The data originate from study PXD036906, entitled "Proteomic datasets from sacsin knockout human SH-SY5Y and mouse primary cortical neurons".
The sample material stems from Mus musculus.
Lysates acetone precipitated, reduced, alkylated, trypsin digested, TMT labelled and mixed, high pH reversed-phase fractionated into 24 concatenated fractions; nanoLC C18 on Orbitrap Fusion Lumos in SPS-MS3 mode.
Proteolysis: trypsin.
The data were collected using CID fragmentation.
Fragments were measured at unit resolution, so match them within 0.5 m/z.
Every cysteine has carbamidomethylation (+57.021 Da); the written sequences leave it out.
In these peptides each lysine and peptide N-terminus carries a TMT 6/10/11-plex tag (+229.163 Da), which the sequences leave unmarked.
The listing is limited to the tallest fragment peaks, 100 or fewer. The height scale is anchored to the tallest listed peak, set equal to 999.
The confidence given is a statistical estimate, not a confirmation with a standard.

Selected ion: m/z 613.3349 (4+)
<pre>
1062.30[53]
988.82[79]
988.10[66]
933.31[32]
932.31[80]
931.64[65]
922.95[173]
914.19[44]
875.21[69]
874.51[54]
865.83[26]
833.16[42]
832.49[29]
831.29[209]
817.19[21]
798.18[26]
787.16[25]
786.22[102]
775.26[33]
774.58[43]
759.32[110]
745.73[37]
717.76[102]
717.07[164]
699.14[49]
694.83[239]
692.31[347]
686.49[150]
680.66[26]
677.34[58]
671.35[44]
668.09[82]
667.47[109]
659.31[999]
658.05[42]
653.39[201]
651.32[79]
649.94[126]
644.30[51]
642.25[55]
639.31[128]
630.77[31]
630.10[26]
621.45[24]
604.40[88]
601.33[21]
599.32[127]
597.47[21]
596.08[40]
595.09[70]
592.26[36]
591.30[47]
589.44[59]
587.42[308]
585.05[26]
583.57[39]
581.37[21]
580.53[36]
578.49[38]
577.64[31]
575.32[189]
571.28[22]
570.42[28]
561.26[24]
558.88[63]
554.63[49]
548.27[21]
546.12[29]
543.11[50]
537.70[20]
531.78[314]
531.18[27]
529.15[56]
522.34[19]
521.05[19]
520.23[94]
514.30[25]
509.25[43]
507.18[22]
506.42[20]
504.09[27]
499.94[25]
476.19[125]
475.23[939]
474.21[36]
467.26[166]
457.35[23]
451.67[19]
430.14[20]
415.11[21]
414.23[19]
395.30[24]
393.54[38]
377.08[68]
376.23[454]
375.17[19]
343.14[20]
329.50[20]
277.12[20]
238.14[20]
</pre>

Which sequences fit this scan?
  EAVEQFESQGVDLSNIVK 0.99

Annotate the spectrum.
y2 (475.23); y1 (376.23); b7++ (531.78); y9++ (587.42); y11++ (694.83); b13++ (831.29); b8++ (575.32); b15-H2O++ (922.95); b6++ (467.26); b9++ (639.31); y2 isotope (476.19); y12++ (759.32); b5 (786.22); b11++ (717.76); b10++ (668.09); b15++ (932.31); y1 isotope (377.08); b3 (529.15); b7 (1062.30); b5 isotope (787.16); b2 (430.14)

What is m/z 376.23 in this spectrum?
Ion: y1. m/z: 376.23. Corresponds to the last residue (K), charge 1+.

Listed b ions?
b2, b3, b5, b6, b7, b8, b9, b10, b11, b13 and b15.